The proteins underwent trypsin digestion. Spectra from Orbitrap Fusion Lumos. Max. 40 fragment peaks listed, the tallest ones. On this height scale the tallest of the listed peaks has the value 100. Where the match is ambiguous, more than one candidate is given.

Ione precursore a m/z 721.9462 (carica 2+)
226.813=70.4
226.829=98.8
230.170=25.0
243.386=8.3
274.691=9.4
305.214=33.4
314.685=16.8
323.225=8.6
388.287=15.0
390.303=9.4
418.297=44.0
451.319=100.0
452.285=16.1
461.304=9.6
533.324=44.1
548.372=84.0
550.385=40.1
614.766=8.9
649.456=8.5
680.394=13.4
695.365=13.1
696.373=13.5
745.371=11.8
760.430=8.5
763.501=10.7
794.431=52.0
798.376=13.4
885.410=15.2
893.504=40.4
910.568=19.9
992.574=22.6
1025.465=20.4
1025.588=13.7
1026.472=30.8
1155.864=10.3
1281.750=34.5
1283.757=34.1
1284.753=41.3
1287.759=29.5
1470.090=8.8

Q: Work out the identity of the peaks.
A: 451.319: y1 +K(tmtpro); 550.385: y2 +V; 649.456: y3 +V; 763.501: y4 +N; 910.568: y5 +F; 1025.588: y6 +D; 418.297: b1 +(tmtpro)-L; 533.324: b2 +D; 680.394: b3 +F; 794.431: b4 +N; 893.504: b5 +V; 992.574: b6 +V; 390.303: a1; 305.214: tag ion

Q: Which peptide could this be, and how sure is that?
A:
* (tmtpro)-LDFNVVK(tmtpro), probability 99%